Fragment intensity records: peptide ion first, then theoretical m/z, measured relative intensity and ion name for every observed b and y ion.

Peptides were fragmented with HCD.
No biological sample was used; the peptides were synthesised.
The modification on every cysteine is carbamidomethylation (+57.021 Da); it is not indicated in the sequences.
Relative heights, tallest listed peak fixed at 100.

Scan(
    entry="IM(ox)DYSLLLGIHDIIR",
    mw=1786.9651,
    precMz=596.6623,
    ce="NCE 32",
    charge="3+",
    ions={175.119: (13, "y(1)"), 261.127: (18, "b(2)"), 288.203: (4, "y(2)"), 327.190: (25, "y(5)^2"), 376.154: (15, "b(3)"), 383.732: (5, "y(6)^2"), 401.287: (14, "y(3)"), 412.243: (16, "y(7)^2"), 468.785: (25, "y(8)^2"), 516.314: (22, "y(4)"), 525.327: (19, "y(9)^2"), 539.217: (2, "b(4)"), 581.869: (11, "y(10)^2"), 625.385: (26, "y(11)^2"), 626.249: (5, "b(5)"), 653.373: (49, "y(5)"), 706.917: (16, "y(12)^2"), 739.333: (9, "b(6)"), 764.430: (34, "y(13)^2"), 766.457: (14, "y(6)"), 823.478: (100, "y(7)"), 837.948: (20, "y(14)^2"), 852.417: (4, "b(7)"), 936.562: (61, "y(8)"), 1049.647: (28, "y(9)"), 1162.731: (6, "y(10)"), 1249.763: (8, "y(11)")}
)

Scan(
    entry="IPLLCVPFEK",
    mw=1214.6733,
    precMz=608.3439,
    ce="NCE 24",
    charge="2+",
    ions={147.113: (3, "y(1)"), 211.144: (12, "b(2)"), 276.155: (1, "y(2)"), 324.228: (8, "b(3)"), 437.312: (3, "b(4)"), 503.276: (3, "y(8)^2"), 520.277: (8, "y(4)"), 551.802: (100, "y(9)^2"), 597.343: (1, "b(5)"), 619.345: (3, "y(5)"), 696.411: (4, "b(6)"), 779.376: (13, "y(6)"), 892.460: (14, "y(7)"), 940.532: (1, "b(8)"), 1005.544: (15, "y(8)"), 1069.575: (2, "b(9)"), 1102.597: (8, "y(9)")}
)

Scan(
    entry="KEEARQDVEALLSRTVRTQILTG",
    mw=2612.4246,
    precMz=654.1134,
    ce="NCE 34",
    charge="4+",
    ions={177.087: (21, "y(2)"), 258.145: (3, "b(2)"), 290.171: (2, "y(3)"), 307.666: (2, "b(5)^2"), 371.696: (1, "b(6)^2"), 387.187: (2, "b(3)"), 429.209: (15, "b(7)^2"), 478.743: (3, "b(8)^2"), 543.265: (3, "b(9)^2"), 572.844: (1, "y(10)^2"), 578.783: (2, "b(10)^2"), 616.359: (2, "y(11)^2"), 672.902: (4, "y(12)^2"), 695.047: (2, "b(18)^3"), 719.410: (2, "y(19)^3"), 729.444: (5, "y(13)^2"), 737.733: (3, "b(19)^3"), 743.089: (19, "y(20)^3"), 764.962: (14, "y(14)^2"), 775.428: (3, "b(20)^3"), 786.103: (43, "y(21)^3"), 813.122: (4, "b(21)^3"), 829.117: (100, "y(22)^3"), 879.018: (12, "y(16)^2"), 936.531: (2, "y(17)^2"), 1000.560: (2, "y(18)^2")}
)

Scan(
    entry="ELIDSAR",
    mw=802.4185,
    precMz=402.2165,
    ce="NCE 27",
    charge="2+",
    ions={175.119: (5, "y(1)"), 243.134: (9, "b(2)"), 246.156: (5, "y(2)"), 281.153: (10, "y(5)^2"), 333.188: (36, "y(3)"), 448.215: (100, "y(4)"), 561.299: (57, "y(5)"), 674.383: (2, "y(6)")}
)

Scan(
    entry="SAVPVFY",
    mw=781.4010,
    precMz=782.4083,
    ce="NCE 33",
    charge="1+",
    ions={159.076: (10, "b(2)"), 182.081: (6, "y(1)"), 258.145: (11, "b(3)"), 329.150: (100, "y(2)"), 355.198: (24, "b(4)"), 428.218: (3, "y(3)"), 454.266: (6, "b(5)"), 525.271: (63, "y(4)"), 624.339: (4, "y(5)")}
)

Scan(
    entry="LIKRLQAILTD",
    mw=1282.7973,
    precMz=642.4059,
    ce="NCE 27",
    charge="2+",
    ions={134.045: (2, "y(1)"), 227.175: (15, "b(2)"), 235.092: (68, "y(2)"), 348.177: (26, "y(3)"), 376.761: (2, "b(6)^2"), 412.279: (15, "b(7)^2"), 461.261: (3, "y(4)"), 468.821: (85, "b(8)^2"), 511.371: (58, "b(4)"), 525.363: (100, "b(9)^2"), 529.322: (11, "y(9)^2"), 532.298: (3, "y(5)"), 575.887: (58, "b(10)^2"), 585.864: (3, "y(10)^2"), 752.514: (13, "b(6)"), 823.551: (24, "b(7)"), 929.541: (3, "y(8)"), 936.635: (53, "b(8)"), 1049.719: (34, "b(9)"), 1057.636: (8, "y(9)")}
)

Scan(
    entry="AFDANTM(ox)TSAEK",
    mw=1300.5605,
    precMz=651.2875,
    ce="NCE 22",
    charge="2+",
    ions={147.113: (12, "y(1)"), 219.113: (61, "b(2)"), 276.155: (11, "y(2)"), 334.140: (68, "b(3)"), 347.193: (10, "y(3)"), 405.177: (27, "b(4)"), 434.225: (14, "y(4)"), 449.203: (3, "y(8)^2"), 484.721: (4, "y(9)^2"), 519.220: (15, "b(5)"), 535.272: (18, "y(5)"), 542.235: (31, "y(10)^2"), 615.769: (22, "y(11)^2"), 620.267: (8, "b(6)"), 682.308: (21, "y(6)"), 767.303: (4, "b(7)"), 783.355: (39, "y(7)"), 868.351: (3, "b(8)"), 897.398: (62, "y(8)"), 955.383: (2, "b(9)"), 968.435: (39, "y(9)"), 1026.420: (2, "b(10)"), 1083.462: (100, "y(10)"), 1155.462: (6, "b(11)")}
)

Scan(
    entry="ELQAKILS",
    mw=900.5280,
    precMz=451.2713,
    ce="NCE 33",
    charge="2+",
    ions={219.134: (70, "y(2)"), 243.134: (22, "b(2)"), 330.208: (3, "y(6)^2"), 332.218: (17, "y(3)"), 371.193: (10, "b(3)"), 386.750: (3, "y(7)^2"), 460.313: (69, "y(4)"), 531.350: (100, "y(5)"), 659.409: (45, "y(6)"), 683.409: (6, "b(6)")}
)

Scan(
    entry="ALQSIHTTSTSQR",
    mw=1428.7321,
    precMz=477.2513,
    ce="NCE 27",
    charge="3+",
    ions={175.119: (3, "y(1)"), 185.128: (31, "b(2)"), 313.187: (5, "b(3)"), 390.210: (6, "y(3)"), 459.225: (31, "y(8)^2"), 491.257: (8, "y(4)"), 515.767: (8, "y(9)^2"), 559.283: (51, "y(10)^2"), 578.289: (12, "y(5)"), 623.313: (100, "y(11)^2"), 679.337: (15, "y(6)"), 679.855: (14, "y(12)^2"), 780.385: (26, "y(7)"), 917.444: (12, "y(8)"), 1030.528: (2, "y(9)")}
)

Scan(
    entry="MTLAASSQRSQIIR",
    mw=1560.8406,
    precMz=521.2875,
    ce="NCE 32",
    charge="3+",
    ions={175.119: (10, "y(1)"), 233.095: (12, "b(2)"), 346.180: (2, "b(3)"), 450.772: (1, "y(7)^2"), 494.288: (4, "y(8)^2"), 537.804: (15, "y(9)^2"), 573.323: (45, "y(10)^2"), 608.841: (81, "y(11)^2"), 616.378: (3, "y(5)"), 665.383: (100, "y(12)^2"), 715.907: (51, "y(13)^2")}
)